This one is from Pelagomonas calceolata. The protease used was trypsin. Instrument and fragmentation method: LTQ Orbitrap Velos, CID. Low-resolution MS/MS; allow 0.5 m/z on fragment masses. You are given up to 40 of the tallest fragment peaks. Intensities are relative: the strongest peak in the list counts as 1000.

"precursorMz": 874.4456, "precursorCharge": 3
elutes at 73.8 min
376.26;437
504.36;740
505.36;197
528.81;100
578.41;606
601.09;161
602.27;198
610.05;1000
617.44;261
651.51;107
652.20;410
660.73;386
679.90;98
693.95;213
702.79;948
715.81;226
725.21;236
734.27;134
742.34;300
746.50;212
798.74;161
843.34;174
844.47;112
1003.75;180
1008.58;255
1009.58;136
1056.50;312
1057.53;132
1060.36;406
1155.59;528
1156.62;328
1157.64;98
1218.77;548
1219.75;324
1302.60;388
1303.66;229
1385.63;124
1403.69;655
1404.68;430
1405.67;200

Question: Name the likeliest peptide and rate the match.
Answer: [TMT6plex]-MSNYDTDVFTPLFDEIQK[TMT6plex] (99%)

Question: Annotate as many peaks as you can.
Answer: y8 2+ = 610.05, b10 2+ = 702.79, y2 = 504.36, b10 = 1403.69, b8 2+ = 578.41, y8 = 1218.77, b8 = 1155.59, y1 = 376.26, b10 iso1 = 1404.68, b9 2+ = 652.20, b9 = 1302.60, y9 2+ = 660.73, b8 iso1 = 1156.62, y8 iso1 = 1219.75, b7 = 1056.50, b11-H2O 2+ or b11-NH3 2+ = 742.34, y3 = 617.44, y6 = 1008.58, b9 iso1 = 1303.66, y4 = 746.50, y2 iso1 = 505.36, y6 iso1 = 1009.58, y10 2+ = 734.27, b7 iso1 = 1057.53, b10-H2O = 1385.63, b7 2+ = 528.81

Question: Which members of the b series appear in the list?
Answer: b7, b8, b9 and b10.

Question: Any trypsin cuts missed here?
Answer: No site was missed.